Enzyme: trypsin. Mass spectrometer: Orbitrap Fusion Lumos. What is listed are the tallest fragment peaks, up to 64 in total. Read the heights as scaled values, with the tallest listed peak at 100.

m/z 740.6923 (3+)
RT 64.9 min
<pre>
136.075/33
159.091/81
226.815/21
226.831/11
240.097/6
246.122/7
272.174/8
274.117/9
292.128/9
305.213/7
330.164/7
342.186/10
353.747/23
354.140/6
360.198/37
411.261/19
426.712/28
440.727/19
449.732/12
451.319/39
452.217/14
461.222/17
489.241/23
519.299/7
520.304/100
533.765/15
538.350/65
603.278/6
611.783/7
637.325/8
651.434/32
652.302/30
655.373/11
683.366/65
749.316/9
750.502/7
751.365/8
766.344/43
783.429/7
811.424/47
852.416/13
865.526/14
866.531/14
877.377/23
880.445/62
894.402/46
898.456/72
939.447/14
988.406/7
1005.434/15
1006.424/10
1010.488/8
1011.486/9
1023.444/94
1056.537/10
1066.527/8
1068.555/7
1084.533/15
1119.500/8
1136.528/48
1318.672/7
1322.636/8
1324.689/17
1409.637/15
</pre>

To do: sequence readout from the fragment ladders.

The 3+ precursor ion, m/z 740.6923, has neutral mass 2219.055 Da.

y-ion ladder, read starting at the C-terminus, from H2O plus a proton (19.018):
y 360.198: +341.180 = a stretch of undetermined residues
y 489.241: +129.043 = E
y 652.302: +163.061 = Y
y 766.344: +114.042 = N
y 894.402: +128.058 = Q
y 1023.444: +129.042 = E
y 1136.528: +113.084 = L/I
y 1409.637: +273.109 = a gap that may be S + W (this step gives no order)
From: last y ion; to: whole peptide (MH+); difference: 810.43 = a stretch of undetermined residues

b series, read from the N-terminus, starting from a proton (1.007):
b 520.304: +519.297 = a gap that may be N + T, or Q + S, after taking off the terminal +304.21 (this step gives no order)
b 683.366: +163.062 = Y
b 811.424: +128.058 = Q
b 898.456: +87.032 = S
b 1084.533: +186.077 = W

Result: [519.297 Da]YQSWLEQNYE[341.180 Da], incomplete where a mass is shown. I and L are not distinguished.

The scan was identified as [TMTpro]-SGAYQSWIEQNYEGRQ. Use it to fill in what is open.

519.297 = [TMTpro]-SGA (calculated 519.298)
341.180 = GRQ (calculated 341.181)
Whole peptide: calculated 2219.057 Da, measured 2219.055.

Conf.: 0.99
What each peak is:
* 136.08 = Y immonium
* 159.09 = W immonium
* 246.12 = internal SW-CO
* 274.12 = internal SW
* 292.13 = internal YQ
* 305.21 = intact tag
* 342.19 = y3-H2O
* 360.20 = y3
* 489.24 = y4
* 520.30 = b3
* 652.30 = y5
* 655.37 = a4
* 683.37 = b4
* 749.32 = y6-NH3
* 766.34 = y6
* 783.43 = a5
* 811.42 = b5
* 877.38 = y7-NH3
* 880.45 = b6-H2O
* 894.40 = y7
* 898.46 = b6
* 1005.43 = y8-H2O
* 1006.42 = y8-NH3
* 1023.44 = y8
* 1056.54 = a7
* 1066.53 = b7-H2O
* 1084.53 = b7
* 1119.50 = y9-NH3
* 1136.53 = y9
* 1409.64 = y11
Likely co-fragmented peptide: [TMTpro]-GQM[Oxidation]NTSAETIDVLSK[TMTpro]/3 at m/z 740.07, with y1 451.32, y2 538.35, b3 637.33, y3 651.43, y4 750.50, b4 751.37, b5 852.42, y5 865.53, b6 939.45, b7 1010.49